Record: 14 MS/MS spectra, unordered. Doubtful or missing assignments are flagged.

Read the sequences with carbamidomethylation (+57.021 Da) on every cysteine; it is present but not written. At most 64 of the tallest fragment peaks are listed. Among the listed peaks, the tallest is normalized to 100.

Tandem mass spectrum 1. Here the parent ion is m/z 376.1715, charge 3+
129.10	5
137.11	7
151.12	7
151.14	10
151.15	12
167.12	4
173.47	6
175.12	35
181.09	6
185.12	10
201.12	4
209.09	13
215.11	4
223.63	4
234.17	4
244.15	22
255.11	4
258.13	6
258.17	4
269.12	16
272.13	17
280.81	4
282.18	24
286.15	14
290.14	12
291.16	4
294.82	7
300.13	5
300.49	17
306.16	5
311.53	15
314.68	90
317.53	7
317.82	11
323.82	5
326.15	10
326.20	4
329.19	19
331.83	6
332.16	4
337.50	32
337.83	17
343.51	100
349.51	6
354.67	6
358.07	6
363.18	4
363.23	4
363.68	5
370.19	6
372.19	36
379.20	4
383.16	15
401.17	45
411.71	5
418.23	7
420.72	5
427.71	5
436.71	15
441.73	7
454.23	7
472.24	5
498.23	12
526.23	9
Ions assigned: parent-H3PO4 3+ 343.51, y5-H3PO4 2+ 314.68, b3 401.17, y6-H3PO4 2+ 372.19, y1 175.12, DR internal 272.13, b2-NH3 269.12, b3-H2O 383.16, y7-H3PO4 2+ 436.71, b2 286.15, b7-H3PO4 2+ 427.71
ID: REDDRIS(+79.97)R
ID confidence: highly likely
Lower-ranked matches: ERDLS(+79.97)RDR - less likely
Another sequence also explains some of the peaks.
Elemental formula: C40H72N17O19P | Mass error: -0.1 ppm | Source protein: La-related protein 4 (LARP4, Q71RC2) | Taxon: Homo sapiens

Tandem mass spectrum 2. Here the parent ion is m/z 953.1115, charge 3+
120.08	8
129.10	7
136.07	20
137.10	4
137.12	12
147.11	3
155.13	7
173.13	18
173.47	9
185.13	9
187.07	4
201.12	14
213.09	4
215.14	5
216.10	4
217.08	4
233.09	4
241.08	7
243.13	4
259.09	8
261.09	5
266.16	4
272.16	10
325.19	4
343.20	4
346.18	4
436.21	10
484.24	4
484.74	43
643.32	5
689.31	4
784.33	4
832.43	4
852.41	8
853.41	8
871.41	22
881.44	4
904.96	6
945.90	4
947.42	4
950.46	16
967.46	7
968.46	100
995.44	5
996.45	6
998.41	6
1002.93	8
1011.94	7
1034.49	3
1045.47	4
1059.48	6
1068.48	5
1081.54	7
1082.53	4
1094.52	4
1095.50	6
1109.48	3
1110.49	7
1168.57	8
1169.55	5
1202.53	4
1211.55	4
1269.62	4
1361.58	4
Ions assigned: no ion series assigned
ID: no reliable match

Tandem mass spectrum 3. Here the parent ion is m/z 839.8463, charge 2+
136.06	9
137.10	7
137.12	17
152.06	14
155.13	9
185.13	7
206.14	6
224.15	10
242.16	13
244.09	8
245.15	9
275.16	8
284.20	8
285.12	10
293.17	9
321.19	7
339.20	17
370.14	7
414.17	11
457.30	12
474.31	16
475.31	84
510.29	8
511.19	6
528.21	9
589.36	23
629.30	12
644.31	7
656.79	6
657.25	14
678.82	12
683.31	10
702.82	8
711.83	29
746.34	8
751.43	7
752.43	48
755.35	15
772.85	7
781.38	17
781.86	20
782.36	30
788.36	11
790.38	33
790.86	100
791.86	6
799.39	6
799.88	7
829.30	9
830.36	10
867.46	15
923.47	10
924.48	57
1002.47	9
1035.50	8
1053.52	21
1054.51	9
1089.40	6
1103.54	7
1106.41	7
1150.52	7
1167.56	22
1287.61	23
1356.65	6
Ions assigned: parent-H3PO4 2+ 790.86, y4 475.31, y8 924.48, y6 752.43, y13-H3PO4 2+ 711.83, y5 589.36, y10 1167.56, y9 1053.52, y1-H2O 137.12, y14-H3PO4 2+ 755.35, y7 867.46, b7-H3PO4 657.25, y4-H2O 457.30, b5-H3PO4 414.17, y12-H3PO4 2+ 683.31, b4-H3PO4 285.12, y1 155.13, b6-H3PO4 528.21, b9-H3PO4 829.30, EN internal 244.09, y9-H2O 1035.50, b11-H3PO4 1106.41, PGR(+10.01) internal 321.19
ID: ASGS(+79.97)ENEGDYNPGR(+10.01)K(+8.01)
ID confidence: almost certain
Lower-ranked matches: none in contention
Elemental formula: C51[13C]12H98N15[15N]6O30P | Mass error: +1.8 ppm | Source protein: DNA topoisomerase 2-beta (TOP2B, Q02880) | Taxon: Homo sapiens

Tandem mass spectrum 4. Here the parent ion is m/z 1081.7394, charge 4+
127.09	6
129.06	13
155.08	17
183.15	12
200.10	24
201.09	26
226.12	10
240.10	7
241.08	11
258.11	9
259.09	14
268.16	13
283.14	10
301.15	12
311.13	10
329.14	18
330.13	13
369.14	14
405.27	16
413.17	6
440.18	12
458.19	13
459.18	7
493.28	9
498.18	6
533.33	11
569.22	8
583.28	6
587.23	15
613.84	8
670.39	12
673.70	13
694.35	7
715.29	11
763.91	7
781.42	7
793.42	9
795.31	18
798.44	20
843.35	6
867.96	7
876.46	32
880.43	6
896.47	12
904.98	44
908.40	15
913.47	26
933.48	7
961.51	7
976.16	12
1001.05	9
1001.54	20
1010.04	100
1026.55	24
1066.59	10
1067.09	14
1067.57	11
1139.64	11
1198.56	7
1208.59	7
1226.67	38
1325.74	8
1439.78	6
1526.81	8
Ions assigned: y18 2+ 1010.04, y16 2+ 904.98, y10 1226.67, y15 2+ 876.46, AE internal 201.09, y7 913.47, y8 1026.55, b3 200.10, y6 798.44, y18-NH3 2+ 1001.54, b4 329.14, GP internal 155.08, y3 405.27, b6 587.23, y19 2+ iso1 1067.09, EE internal 259.09, b2 129.06, b5 458.19, y18 3+ 673.70, PLG internal 268.16, AEE internal 330.13, y26 3+ 976.16, y5 670.39, a4 301.15, b5-H2O 440.18, b7 715.29, y9 1139.64, y4 533.33, EE-H2O internal 241.08, PQ internal 226.12, y19 2+ 1066.59, GPQ internal 283.14, b4-H2O 311.13, y18-H2O 2+ 1001.05, EQ internal 258.11, PLGPQ internal 493.28, y13 1526.81, y10 2+ 613.84, y11 1325.74, b6-H2O 569.22, EQ-H2O internal 240.10, y6-NH3 781.42, y17 2+ 961.51, QQDS internal 459.18, y13 2+ 763.91, y15-NH3 2+ 867.96, y12 1439.78, GP-CO internal 127.09, b8 843.35
ID: GAAEEEQQDSGS(+79.97)EPR(+10.01)GDEDDIPLGPQSNVSLLDQHQHLK(+8.01)
ID confidence: about even
Lower-ranked matches: GAAEEEQQDS(+79.97)GSEPR(+10.01)GDEDDIPLGPQSNVSLLDQHQHLK(+8.01) - about even
Localization is not certain.
Source protein: Probable ATP-dependent RNA helicase DDX41 (DDX41, Q9UJV9) | Taxon: Homo sapiens

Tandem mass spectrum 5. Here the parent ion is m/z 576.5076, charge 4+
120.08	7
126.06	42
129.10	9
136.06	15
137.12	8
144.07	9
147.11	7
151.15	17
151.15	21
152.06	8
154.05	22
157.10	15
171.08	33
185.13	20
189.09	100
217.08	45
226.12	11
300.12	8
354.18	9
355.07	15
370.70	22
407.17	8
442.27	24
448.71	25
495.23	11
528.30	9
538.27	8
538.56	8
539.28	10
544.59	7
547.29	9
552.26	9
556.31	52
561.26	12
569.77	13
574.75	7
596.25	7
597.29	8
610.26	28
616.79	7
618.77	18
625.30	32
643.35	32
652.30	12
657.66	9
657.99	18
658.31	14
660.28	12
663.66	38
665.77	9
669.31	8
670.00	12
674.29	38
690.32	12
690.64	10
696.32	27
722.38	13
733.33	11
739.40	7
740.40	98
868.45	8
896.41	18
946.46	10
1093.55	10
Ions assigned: no ion series assigned
ID: unidentified

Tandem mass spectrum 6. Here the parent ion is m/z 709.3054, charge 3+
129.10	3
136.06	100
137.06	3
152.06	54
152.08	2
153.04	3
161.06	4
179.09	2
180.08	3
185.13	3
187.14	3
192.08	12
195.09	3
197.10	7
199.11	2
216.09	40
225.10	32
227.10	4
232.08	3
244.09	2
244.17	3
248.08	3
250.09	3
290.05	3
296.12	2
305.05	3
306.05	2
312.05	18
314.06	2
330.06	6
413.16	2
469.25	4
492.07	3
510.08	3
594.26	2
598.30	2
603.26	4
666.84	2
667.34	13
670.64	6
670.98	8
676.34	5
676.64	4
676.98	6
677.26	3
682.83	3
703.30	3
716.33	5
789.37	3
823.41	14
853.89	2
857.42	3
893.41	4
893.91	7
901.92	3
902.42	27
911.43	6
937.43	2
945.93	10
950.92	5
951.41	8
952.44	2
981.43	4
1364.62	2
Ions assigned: b2 225.10, y14-H3PO4 2+ 902.42, y6 823.41, y10-H3PO4 2+ 667.34, y15-H3PO4 2+ 945.93, y14 2+ 951.41, a2 197.10, parent-H3PO4 3+ iso1 676.98, y10 2+ 716.33, y3 469.25, parent-H3PO4 3+ 676.64, b10-H3PO4 2+ 603.26, y1 185.13, y12-H3PO4 2+ 789.37, parent-H2O 3+ 703.30, b6-H2O 677.26, y4 598.30, y13-H3PO4 2+ 853.89
ID: HSPEEDFR(+10.01)QS(+79.97)PQEHFR(+10.01)
ID confidence: almost certain
Lower-ranked matches: none in contention
Elemental formula: C75[13C]12H125N20[15N]8O32P | Mass error: +1.2 ppm | Source protein: RNA-binding protein 12B (RBM12B, Q8IXT5) | Taxon: Homo sapiens

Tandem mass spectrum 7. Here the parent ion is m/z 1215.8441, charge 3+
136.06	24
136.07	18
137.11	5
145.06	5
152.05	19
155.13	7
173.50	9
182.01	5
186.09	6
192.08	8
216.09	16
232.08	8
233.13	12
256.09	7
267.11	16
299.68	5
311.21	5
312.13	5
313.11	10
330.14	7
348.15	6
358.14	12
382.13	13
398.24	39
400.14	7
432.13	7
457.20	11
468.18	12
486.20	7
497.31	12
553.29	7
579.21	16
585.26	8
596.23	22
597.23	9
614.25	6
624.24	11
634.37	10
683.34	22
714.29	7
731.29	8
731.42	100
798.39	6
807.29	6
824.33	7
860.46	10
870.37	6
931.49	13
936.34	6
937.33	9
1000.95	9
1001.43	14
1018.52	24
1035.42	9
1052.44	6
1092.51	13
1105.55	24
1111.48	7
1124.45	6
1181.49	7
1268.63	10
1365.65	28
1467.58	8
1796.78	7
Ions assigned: y7 731.42, y4 398.24, y13 1365.65, y11 1105.55, y10 1018.52, y13 2+ 683.34, imm. Y 136.07, y20 2+ iso1 1001.43, y9 931.49, y5 497.31, PME internal 358.14, PMEV internal 457.20, y12 1268.63, y8 860.46, b4-NH3 313.11, y6 634.37, y20 2+ 1000.95, PMEVQ internal 585.26, y1 155.13, PMEVQE internal 714.29, b5-NH3 400.14, y11 2+ 553.29, b6-H3PO4 486.20, b3-NH3 256.09, b4 330.14, y18 1796.78, b7-H3PO4 614.25, y17 2+ 870.37, PYS internal 348.15, b2 186.09, y3 311.21, y1-H2O 137.11, GS internal 145.06, b4-H2O 312.13
ID: QGSGSS(+79.97)QPMEVQEGYGFGSGDDPYSSAEPHVSGVK(+8.01)
ID confidence: highly likely
Lower-ranked matches: QGSGS(+79.97)SQPMEVQEGYGFGSGDDPYSSAEPHVSGVK(+8.01) - less likely
Localization is not certain.
Elemental formula: C144[13C]6H222N39[15N]2O61PS | Mass error: -0.7 ppm | Source protein: Transcription intermediary factor 1-beta (TRIM28, Q13263) | Taxon: Homo sapiens

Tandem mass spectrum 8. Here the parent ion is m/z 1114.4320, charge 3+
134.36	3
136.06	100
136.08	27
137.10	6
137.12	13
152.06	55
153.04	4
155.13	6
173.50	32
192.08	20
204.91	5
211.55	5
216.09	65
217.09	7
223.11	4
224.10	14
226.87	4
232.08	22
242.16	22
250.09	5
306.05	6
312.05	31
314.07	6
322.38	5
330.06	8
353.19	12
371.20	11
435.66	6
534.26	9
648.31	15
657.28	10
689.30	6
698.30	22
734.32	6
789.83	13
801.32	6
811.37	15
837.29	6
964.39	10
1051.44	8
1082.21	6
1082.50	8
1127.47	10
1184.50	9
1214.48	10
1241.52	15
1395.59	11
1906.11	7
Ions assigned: imm. Y 136.08, y2 242.16, y14 2+ 698.30, y6 811.37, y12 1241.52, y5 648.31, y16-H3PO4 2+ 789.83, y1-H2O 137.12, y3-H2O 353.19, y3 371.20, y14 1395.59, b6 657.28, b9 964.39, b11 1214.48, y10 1127.47, y11 1184.50, y4 534.26, b10 1051.44, y1 155.13, y14-H2O 2+ 689.30, b8 801.32
ID: GYNHGQGSYSYSNSYNS(+79.97)PGGGGGSDYNYESK(+8.01)
ID confidence: highly likely
Lower-ranked matches: GYNHGQGSYSYSNS(+79.97)YNSPGGGGGSDYNYESK(+8.01) - less likely; GYNHGQGSYSYS(+79.97)NSYNSPGGGGGSDYNYESK(+8.01) - less likely
Localization is not certain.
Elemental formula: C132[13C]6H186N37[15N]2O57P | Mass error: +0.2 ppm | Source protein: Interleukin enhancer-binding factor 3 (ILF3, Q12906) | Taxon: Homo sapiens

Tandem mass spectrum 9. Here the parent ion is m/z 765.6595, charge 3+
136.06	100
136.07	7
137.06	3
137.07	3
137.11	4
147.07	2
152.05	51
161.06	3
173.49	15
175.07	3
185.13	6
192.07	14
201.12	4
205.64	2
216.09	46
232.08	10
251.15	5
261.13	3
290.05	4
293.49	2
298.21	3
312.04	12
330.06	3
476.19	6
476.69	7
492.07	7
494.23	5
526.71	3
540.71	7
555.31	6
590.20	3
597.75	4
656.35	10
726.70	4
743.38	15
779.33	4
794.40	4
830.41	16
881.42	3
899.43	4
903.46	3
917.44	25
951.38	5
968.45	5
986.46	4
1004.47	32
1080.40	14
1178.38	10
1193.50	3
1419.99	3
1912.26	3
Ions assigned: y9 1004.47, y8 917.44, y7 830.41, y6 743.38, b10-H3PO4 1080.40, b10 1178.38, y5 656.35, b10-H3PO4 2+ 540.71, b9-H3PO4 2+ iso1 476.69, y1 185.13, b9-H3PO4 2+ 476.19, y4 555.31, b9-H3PO4 951.38, b4 494.23, b2 251.15, y9-H2O 986.46, b7-H3PO4 779.33, y8-H2O 899.43, b11-H3PO4 1193.50, y2 298.21
ID: IHQDS(+79.97)ESGDELSSSSTEQIR(+10.01)
ID confidence: about even
Lower-ranked matches: IHQDSES(+79.97)GDELSSSSTEQIR(+10.01) - about even
Localization is not certain.
Source protein: Rho GTPase-activating protein 12 (ARHGAP12, Q8IWW6) | Taxon: Homo sapiens

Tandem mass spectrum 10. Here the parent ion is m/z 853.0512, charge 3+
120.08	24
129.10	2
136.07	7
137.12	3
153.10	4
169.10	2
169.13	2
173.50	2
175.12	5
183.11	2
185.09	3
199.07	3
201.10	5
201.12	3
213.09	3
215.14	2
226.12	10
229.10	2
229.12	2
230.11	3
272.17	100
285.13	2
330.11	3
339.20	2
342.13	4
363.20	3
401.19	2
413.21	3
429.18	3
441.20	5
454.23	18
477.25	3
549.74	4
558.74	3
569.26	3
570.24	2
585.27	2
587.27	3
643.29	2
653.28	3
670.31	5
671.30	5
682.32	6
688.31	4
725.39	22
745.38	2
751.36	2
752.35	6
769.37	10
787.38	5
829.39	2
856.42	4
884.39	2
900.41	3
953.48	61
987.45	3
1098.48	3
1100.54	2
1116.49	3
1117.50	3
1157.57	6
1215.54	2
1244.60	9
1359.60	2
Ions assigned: y2 272.17, y8 953.48, imm. F 120.08, y6 725.39, PQLD internal 454.23, PQ internal 226.12, b7-H2O 769.37, y11 1244.60, y10 1157.57, PMPQLD internal 682.32, PM-CO internal 201.10, b4-NH3 441.20, b7 787.38, y1 175.12, b6-H2O 670.31, y7 856.42, b3-NH3 342.13, b6 688.31, b10-H3PO4 1116.49, y6 2+ 363.20, b2 230.11, b2-NH3 213.09, b5 587.27, b10-H3PO4 iso1 1117.50, b9-H3PO4 987.45, y8 2+ 477.25, b5-H2O 569.26, b8-H2O 900.41, TV internal 201.12, b11-H3PO4 1215.54, TV-H2O internal 183.11, PM internal 229.10, EV internal 229.12, b13-H3PO4 1359.60, PQL internal 339.20, y9 1100.54, b5-NH3 570.24
ID: QTEVETVMS(+79.97)EVSGFPMPQLDPR
ID confidence: almost certain
Lower-ranked matches: none in contention
Elemental formula: C106H170N27O40PS2 | Mass error: +1.6 ppm | Source protein: Bystin (BYSL, Q13895) | Taxon: Homo sapiens

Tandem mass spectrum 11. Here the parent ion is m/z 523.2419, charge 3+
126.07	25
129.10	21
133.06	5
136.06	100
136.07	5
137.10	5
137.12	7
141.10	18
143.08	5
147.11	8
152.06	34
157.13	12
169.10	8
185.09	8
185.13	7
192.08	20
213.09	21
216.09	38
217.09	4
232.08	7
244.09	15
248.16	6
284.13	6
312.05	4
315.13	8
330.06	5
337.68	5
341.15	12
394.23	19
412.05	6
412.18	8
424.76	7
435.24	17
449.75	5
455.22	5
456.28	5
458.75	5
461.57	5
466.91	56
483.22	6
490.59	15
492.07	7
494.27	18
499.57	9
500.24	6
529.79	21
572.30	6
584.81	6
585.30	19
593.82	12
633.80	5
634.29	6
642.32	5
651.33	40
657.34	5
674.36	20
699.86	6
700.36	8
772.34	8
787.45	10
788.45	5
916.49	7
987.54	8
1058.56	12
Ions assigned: y13-H3PO4 2+ 651.33, y1-H2O 129.10, y11-H3PO4 2+ 529.79, y7-H3PO4 674.36, y8-H3PO4 2+ 394.23, a2 141.10, y10-H3PO4 2+ 494.27, parent-H3PO4 3+ 490.59, PDQ internal 341.15, y11-H3PO4 1058.56, y12-H3PO4 2+ 593.82, y8-H3PO4 787.45, y14 3+ 499.57, y10-H3PO4 987.54, y7 772.34, b2 169.10, y1 147.11, y14-H3PO4 2+ iso1 700.36, b4 412.18, DQA internal 315.13, y9-H3PO4 916.49, y2 248.16, y14-H3PO4 2+ 699.86, b3 284.13, b5 483.22, y12-NH3 2+ 634.29, y7-H3PO4 2+ 337.68, y9-H3PO4 2+ 458.75, y8-H3PO4 iso1 788.45, a5 455.22, y12-H2O 2+ 633.80
ID: APDQAAEIGSRGS(+79.97)TK
ID confidence: about even
Lower-ranked matches: APDQAAEIGS(+79.97)RGSTK - less likely; APDQAAEIGSRGST(+79.97)K - less likely
Localization is not certain.
Source protein: Mitochondrial import inner membrane translocase subunit TIM50 (TIMM50, Q3ZCQ8) | Taxon: Homo sapiens

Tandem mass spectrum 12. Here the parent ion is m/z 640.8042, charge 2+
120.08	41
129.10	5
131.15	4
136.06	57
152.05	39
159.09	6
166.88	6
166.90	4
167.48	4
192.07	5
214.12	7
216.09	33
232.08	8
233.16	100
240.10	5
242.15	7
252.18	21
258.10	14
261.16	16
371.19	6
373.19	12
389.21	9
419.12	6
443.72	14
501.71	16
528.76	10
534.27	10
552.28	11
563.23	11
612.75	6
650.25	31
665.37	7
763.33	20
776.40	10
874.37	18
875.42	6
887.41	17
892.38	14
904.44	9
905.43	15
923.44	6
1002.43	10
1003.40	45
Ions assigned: a2 233.16, y9-NH3 1003.40, imm. F 120.08, y6 650.25, y2 252.18, y7 763.33, y8-H2O 874.37, y9-H2O 2+ 501.71, b2 261.16, QE internal 258.10, y8 892.38, y5 563.23, y6-H3PO4 552.28, y9-H2O 1002.43, b3 389.21, y7-H3PO4 665.37, IQ internal 242.15, IQE internal 371.19, QE-H2O internal 240.10
ID: FIQELSGSS(+79.97)PK(+8.01)
ID confidence: more likely than not
Lower-ranked matches: FIQELSGS(+79.97)SPK(+8.01) - less likely
Localization is not certain.
Source protein: Transcription factor AP-4 (TFAP4, Q01664) | Taxon: Homo sapiens

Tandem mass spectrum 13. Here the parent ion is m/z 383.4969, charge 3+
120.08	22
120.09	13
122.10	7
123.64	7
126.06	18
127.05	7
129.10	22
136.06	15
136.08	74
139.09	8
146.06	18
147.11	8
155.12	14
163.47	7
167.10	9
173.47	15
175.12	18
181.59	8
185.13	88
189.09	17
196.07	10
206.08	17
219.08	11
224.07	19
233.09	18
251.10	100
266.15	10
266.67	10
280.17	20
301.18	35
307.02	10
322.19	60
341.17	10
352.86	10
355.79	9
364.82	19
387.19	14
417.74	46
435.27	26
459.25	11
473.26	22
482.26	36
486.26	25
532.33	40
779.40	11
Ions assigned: a2 251.10, y1 185.13, imm. Y 136.08, y2 322.19, y4 532.33, y5-H3PO4 2+ 301.18, y3 435.27, y4 2+ 266.67
ID: DYGNS(+79.97)PLHR(+10.01)
ID confidence: almost certain
Lower-ranked matches: none in contention
Elemental formula: C39[13C]6H68N11[15N]4O18P | Mass error: +0.1 ppm | Source protein: Polypyrimidine tract-binding protein 1 (PTBP1, P26599) | Taxon: Homo sapiens

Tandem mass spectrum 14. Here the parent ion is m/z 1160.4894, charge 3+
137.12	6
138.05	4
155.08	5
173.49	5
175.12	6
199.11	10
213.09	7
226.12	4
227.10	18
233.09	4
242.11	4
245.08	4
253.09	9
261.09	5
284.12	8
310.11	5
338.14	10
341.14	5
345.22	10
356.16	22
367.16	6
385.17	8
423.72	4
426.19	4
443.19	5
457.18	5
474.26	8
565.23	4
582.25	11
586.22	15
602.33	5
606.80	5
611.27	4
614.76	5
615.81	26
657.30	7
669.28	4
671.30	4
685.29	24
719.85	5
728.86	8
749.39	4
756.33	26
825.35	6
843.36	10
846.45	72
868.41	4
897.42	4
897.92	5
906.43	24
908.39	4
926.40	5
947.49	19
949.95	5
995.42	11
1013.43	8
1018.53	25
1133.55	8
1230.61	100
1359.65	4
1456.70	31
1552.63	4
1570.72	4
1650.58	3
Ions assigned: y11 1230.61, y7 846.45, y13 1456.70, y11 2+ 615.81, b7 756.33, y9 1018.53, y17 2+ 906.43, b6 685.29, PGSN internal 356.16, y8 947.49, PE internal 227.10, b5 586.22, PGSNPE internal 582.25, TP internal 199.11, b8 843.36, y3 345.22, b2 253.09, y13 2+ 728.86, PDA internal 284.12, PDAT internal 385.17, y4 474.26, b10-H3PO4 1013.43, y10 1133.55, a6 657.30, PD internal 213.09, y1 175.12, b8-H2O 825.35, PG internal 155.08, NPE internal 341.14, b3 310.11, y17-NH3 2+ 897.92, y18 2+ 949.95, b4 457.18, y11-H2O 2+ 606.80, y5 602.33, y13-H2O 2+ 719.85, b9-H2O 926.40, SPG internal 242.11, y6 749.39, PEPDAT internal 611.27, y7 2+ 423.72, y12 1359.65, ED internal 245.08, y17-H2O 2+ 897.42, b15-H2O 1650.58
ID: DHGFEVASTS(+79.97)PEDESPGSNPEPDATPFQEGLR
ID confidence: more likely than not
Lower-ranked matches: DHGFEVASTSPEDES(+79.97)PGSNPEPDATPFQEGLR - less likely; DHGFEVAST(+79.97)SPEDESPGSNPEPDATPFQEGLR - less likely
Localization is not certain.
Source protein: Caspase-9 (CASP9, P55211) | Taxon: Homo sapiens

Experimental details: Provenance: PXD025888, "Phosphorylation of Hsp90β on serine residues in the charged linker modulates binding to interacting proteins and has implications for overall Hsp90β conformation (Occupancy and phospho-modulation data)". Sample species: Homo sapiens. The mass spectrometer was Orbitrap Fusion.